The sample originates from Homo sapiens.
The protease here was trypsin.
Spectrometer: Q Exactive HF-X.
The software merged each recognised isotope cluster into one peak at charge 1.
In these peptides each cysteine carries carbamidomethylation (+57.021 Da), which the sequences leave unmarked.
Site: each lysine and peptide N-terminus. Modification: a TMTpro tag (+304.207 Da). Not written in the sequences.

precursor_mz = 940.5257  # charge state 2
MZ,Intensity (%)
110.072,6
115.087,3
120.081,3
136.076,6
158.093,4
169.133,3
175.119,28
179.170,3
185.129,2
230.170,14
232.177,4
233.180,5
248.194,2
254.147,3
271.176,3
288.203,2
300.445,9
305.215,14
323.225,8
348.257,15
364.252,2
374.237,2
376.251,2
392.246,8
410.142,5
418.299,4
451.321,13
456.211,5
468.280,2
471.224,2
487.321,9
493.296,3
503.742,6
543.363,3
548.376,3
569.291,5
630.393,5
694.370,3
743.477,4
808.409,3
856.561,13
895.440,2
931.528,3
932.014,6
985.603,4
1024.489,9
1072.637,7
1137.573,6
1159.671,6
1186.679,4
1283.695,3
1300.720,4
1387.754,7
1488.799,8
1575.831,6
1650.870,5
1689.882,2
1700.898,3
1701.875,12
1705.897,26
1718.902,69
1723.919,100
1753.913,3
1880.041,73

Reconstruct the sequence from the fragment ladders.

The precursor ion (m/z 940.5257, charge 2+) has a neutral mass of 1879.037 Da.

With water plus a proton (19.018) as the starting point, the y ladder from the C-terminus reads:
y1 175.119: +156.101 = R
y2 288.203: +113.084 = L/I
y(n) 543.363: +255.160 = tentatively R + V, order unknown
y(n) 630.393: +87.030 = S
y(n) 743.477: +113.084 = L/I
y(n) 856.561: +113.084 = L/I
y(n) 985.603: +129.042 = E
y(n) 1072.637: +87.034 = S
y(n) 1186.679: +114.042 = N
y(n) 1300.720: +114.041 = N
y(n) 1387.754: +87.034 = S
y(n) 1488.799: +101.045 = T
Spacing between the final y ion and MH+: 391.25 = S with the terminal +304.21

Here is the b series, read from the N-terminus and starting from a proton (1.007):
b1 392.246: +391.239 = S with the terminal +304.21
b2 493.296: +101.050 = T
b4 694.370: +201.074 = tentatively N + S, order unknown
b5 808.409: +114.039 = N
b6 895.440: +87.031 = S
b7 1024.489: +129.049 = E
b8 1137.573: +113.084 = L/I

What the steps support is STSNNSELLS[255.160]LR; they leave the rest open. I and L are not distinguished.

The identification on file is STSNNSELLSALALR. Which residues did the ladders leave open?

Gap 255.160 -> ALA (255.158)
The peptide's calculated mass is 1879.034 Da.

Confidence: 99%
Fragment annotation:
- y1+, 175.119
- y2+, 288.203
- y5+, 543.363
- y6+, 630.393
- y7+, 743.477
- y8+, 856.561
- y9+, 985.603
- y10+, 1072.637
- y11+, 1186.679
- y12+, 1300.720
- y13+, 1387.754
- y14+, 1488.799
- b1+, 392.246
- b2+, 493.296
- b4+, 694.370
- b5+, 808.409
- b6+, 895.440
- b7+, 1024.489
- b8+, 1137.573
- y1-NH3+, 158.093
- y2-NH3+, 271.176
- y12-NH3+, 1283.695
- b13-NH3+, 1575.831
- a1+, 364.252
- precursor-H2O++, 931.528
- precursor-NH3++, 932.014
- precursor+, 1880.041
- whole tag, 305.215